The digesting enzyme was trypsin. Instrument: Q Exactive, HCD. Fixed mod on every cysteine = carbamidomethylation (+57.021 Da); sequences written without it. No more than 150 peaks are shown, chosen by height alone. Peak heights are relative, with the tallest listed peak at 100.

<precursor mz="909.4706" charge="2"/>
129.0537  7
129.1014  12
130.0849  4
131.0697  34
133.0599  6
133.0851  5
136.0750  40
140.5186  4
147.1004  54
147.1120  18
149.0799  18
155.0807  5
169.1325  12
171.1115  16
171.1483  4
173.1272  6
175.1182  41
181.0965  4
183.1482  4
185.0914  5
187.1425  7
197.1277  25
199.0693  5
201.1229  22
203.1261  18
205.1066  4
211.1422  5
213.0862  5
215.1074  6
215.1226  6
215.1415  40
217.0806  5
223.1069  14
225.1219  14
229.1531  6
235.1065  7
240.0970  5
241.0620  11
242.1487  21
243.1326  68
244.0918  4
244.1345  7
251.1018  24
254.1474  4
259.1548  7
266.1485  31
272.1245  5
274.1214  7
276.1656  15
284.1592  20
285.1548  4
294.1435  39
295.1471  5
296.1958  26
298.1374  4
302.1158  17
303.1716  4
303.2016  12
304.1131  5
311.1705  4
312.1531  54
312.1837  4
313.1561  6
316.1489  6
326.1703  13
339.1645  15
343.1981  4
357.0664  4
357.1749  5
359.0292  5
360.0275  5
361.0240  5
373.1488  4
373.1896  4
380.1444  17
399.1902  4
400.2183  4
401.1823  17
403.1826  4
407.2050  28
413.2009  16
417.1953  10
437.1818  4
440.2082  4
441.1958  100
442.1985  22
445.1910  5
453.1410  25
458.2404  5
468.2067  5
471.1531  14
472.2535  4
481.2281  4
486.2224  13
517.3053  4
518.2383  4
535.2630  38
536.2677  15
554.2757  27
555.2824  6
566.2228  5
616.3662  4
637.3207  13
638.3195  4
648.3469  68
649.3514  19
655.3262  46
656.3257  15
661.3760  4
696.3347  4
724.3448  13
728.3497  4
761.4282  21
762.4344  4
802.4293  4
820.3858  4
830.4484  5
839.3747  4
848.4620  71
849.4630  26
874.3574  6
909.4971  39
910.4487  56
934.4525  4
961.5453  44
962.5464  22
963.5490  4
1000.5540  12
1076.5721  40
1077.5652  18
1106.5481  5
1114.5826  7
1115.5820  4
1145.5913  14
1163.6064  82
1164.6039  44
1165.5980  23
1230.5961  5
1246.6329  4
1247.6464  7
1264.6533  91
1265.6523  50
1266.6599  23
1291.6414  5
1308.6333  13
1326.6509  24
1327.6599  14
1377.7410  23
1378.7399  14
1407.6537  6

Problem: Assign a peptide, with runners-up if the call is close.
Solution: [Gln->pyro-Glu]-QSLELTSDLSILQMTR - near certain, 99%

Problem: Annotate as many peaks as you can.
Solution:
173.13,int SL-28
175.12,y1
199.07,b2
201.12,int SL
225.12,int LE-18
242.15,int LQ
243.13,int LE
244.13,int LE isotope
276.17,y2
284.16,a3
294.14,b3-18
295.15,b3-18 isotope
298.14,int SDL-18
304.11,int TSD
312.15,b3
313.16,b3 isotope
316.15,int SDL
373.19,int LQM
403.18,int SDLS
407.21,y3
413.20,a4
417.20,int LTSD
441.20,b4
442.20,b4 isotope
518.24,y4-17
535.26,y4
536.27,y4 isotope
554.28,b5
555.28,b5 isotope
637.32,b6-18
638.32,b6-18 isotope
648.35,y5
649.35,y5 isotope
655.33,b6
656.33,b6 isotope
724.34,b7-18
761.43,y6
762.43,y6 isotope
830.45,y7-18
839.37,b8-18
848.46,y7
849.46,y7 isotope
961.55,y8
962.55,y8 isotope
963.55,y8 2nd isotope
1076.57,y9
1145.59,y10-18
1163.61,y10
1164.60,y10 isotope
1165.60,y10 2nd isotope
1246.63,y11-18
1264.65,y11
1265.65,y11 isotope
1266.66,y11 2nd isotope
1377.74,y12
1378.74,y12 isotope

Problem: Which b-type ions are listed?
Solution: b2, b3, b4, b5 and b6.

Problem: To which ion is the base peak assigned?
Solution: m/z 441.1958 = b4; the first 4 residues (QSLE), charge 1+.

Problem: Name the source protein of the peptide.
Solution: Sarcolemmal membrane-associated protein (SLMAP, A0A8D0M0R7), residues 717 to 732; the same sequence is also encoded elsewhere (other genes: 4).

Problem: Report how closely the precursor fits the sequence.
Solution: The calculated m/z equals 909.4693; accordingly, the error equals +1.4 ppm.